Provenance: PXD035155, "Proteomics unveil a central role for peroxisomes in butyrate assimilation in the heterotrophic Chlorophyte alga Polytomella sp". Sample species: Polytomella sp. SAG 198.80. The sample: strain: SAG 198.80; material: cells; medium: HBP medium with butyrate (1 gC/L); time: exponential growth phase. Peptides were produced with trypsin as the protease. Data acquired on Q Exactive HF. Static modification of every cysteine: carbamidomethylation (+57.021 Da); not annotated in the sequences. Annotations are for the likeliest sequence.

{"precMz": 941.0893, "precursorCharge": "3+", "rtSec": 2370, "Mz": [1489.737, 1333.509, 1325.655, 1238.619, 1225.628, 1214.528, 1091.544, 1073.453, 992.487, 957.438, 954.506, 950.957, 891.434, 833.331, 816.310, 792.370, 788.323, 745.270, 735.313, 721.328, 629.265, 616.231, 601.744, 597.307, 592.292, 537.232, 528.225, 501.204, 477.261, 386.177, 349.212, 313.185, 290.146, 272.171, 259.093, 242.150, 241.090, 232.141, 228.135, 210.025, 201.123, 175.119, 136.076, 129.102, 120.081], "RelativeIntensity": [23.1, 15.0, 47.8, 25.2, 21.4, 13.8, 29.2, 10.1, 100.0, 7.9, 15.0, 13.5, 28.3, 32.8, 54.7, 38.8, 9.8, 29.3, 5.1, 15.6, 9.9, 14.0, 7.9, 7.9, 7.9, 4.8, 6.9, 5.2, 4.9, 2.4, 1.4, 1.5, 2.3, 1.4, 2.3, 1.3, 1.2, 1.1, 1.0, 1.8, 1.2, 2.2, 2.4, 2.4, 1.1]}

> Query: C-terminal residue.
Lysine, symbol K.

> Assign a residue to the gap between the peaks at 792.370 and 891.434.
The step is 99.064; valine (V) has residue mass 99.068 and matches it.

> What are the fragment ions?
349.212 [y_3 +TTK]; 477.261 [y_4 +Q]; 592.292 [y_5 +D]; 721.328 [y_6 +E]; 792.370 [y_7 +A]; 891.434 [y_8 +V]; 992.487 [y_9 +T]; 1091.544 [y_10 +V]; 1238.619 [y_11 +F]; 1325.655 [y_12 +S]; 386.177 [b_3 +RND]; 501.204 [b_4 +D]; 616.231 [b_5 +D]; 745.270 [b_6 +E]; 816.310 [b_7 +A]; 1073.453 [b_9 +KE]; 537.232 [b_9++]; 601.744 [b_10++ +E]; 1333.509 [b_11 +M]; 129.102 [y_1-H2O]; 528.225 [b_9-H2O++]; 201.123 [VT internal]; 259.093 [EE internal]; 120.081 [Imm-F]; 136.076 [Imm-Y]

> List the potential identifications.
RNDDDEAKEEMYSFVTVAEDQTTK, very strong

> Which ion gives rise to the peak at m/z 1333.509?
That peak, m/z 1333.509, is b_11: the first 11 residues (RNDDDEAKEEM), charge 1+.

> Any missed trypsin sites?
2 missed, following R1 and K8.

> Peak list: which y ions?
y3, y4, y5, y6, y7, y8, y9, y10, y11 and y12.

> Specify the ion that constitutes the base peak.
The ion at m/z 992.487 is y_9, corresponding to the last 9 residues (TVAEDQTTK), charge 1+.